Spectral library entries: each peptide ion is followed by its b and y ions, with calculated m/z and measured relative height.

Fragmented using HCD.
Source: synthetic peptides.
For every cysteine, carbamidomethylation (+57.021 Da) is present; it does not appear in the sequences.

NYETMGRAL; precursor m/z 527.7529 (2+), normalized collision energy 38
132.102	68	y1+
203.139	74	y2+
278.114	170	b2+
359.240	24	y3+
407.156	107	b3+
416.262	378	y4+
547.302	373	y5+
648.350	999	y6+
777.392	958	y7+
940.456	82	y8+

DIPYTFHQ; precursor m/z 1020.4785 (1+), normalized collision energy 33
147.076	163	y1+
229.118	41	b2+
284.135	999	y2+
326.171	51	b3+
431.204	197	y3+
532.251	139	y4+
590.282	19	b5+
695.315	20	y5+
792.367	127	y6+
874.409	20	b7+

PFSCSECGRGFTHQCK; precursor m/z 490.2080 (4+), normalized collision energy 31
147.113	234	y1+
245.128	190	b2+
286.634	54	y4++
307.143	199	y2+
332.160	57	b3+
417.522	46	y10+++
435.202	130	y3+
489.547	38	y12+++
542.891	182	y13+++
545.764	111	y9++
571.901	123	y14+++
620.924	79	y15+++
625.779	363	y10++
673.309	73	y5+
690.301	240	y11++
693.782	38	b12++
733.817	999	y12++
813.832	446	y13++
820.377	28	y6+
857.348	394	y14++
877.398	41	y7+